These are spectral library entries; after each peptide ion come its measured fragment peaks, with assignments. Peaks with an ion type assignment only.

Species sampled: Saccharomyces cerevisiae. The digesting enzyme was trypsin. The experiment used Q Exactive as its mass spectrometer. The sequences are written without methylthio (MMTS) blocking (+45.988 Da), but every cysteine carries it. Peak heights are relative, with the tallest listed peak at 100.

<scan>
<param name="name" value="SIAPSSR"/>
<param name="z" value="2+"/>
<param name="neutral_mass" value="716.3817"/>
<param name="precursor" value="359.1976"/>
<MZ>60.045 70.066 86.097 141.102 158.093 169.097 173.128 175.119 201.123 223.620 349.183 446.233 517.271</MZ>
<I>3 23 38 4 15 5 100 28 37 16 8 40 54</I>
<label>"a1" "immonium P" "immonium L/I" "int(AP-CO)" "y1-NH3" "int(AP)" "a2" "y1" "b2" "y4^2" "y3" "y4" "y5"</label>
</scan>
Confidence: strong

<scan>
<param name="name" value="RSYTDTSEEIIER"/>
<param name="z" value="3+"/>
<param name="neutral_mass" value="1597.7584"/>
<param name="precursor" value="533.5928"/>
<MZ>112.086 136.075 175.119 209.128 417.244 530.327 623.276 659.370 724.325 793.338</MZ>
<I>14 89 100 16 20 44 50 30 22 16</I>
<label>"immonium R-NH3" "immonium Y" "y1" "y3^2" "y3" "y4" "b5" "y5" "b6" "b7-H2O"</label>
</scan>
Confidence: very strong